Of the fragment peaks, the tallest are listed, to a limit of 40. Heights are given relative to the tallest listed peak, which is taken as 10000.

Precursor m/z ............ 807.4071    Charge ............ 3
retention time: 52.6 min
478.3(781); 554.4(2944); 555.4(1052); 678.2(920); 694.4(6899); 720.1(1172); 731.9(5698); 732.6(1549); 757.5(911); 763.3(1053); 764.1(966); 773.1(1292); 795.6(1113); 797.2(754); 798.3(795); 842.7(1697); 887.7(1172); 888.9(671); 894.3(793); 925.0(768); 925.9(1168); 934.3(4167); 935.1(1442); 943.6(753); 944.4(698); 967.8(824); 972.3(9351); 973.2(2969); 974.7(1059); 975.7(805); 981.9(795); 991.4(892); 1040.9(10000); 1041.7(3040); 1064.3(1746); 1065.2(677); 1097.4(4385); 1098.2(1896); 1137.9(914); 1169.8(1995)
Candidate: NIIHGSDSLESAEREIN[+0.9840]IFFK [0.40]
Explained peaks: 554.4 [y4] | 678.2 [y11++] | 842.7 [y14++] | 943.6 [y16++] | 972.3 [y17++] | 1040.9 [y18++] | 694.4 [y18+++] | 1097.4 [y19++] | 731.9 [y19+++] | 478.3 [b4] | 934.3 [b17++] | 1064.3 [b19++] | 1137.9 [b20++] | 894.3 [y7-NH3] | 925.0 [b17-H2O++] | 555.4 [y4 isotope]

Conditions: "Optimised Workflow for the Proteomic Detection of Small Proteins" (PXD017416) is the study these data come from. Sample source (organism): Bacillus subtilis subsp. subtilis str. 168. Recorded for this sample: strain: 168 trp+; material: cells (intracellular proteins); extract: Lys-C digest; method: LTQ Orbitrap Elite, CID. Fragmentation type: CID. Fragment m/z values are accurate only to about 0.5.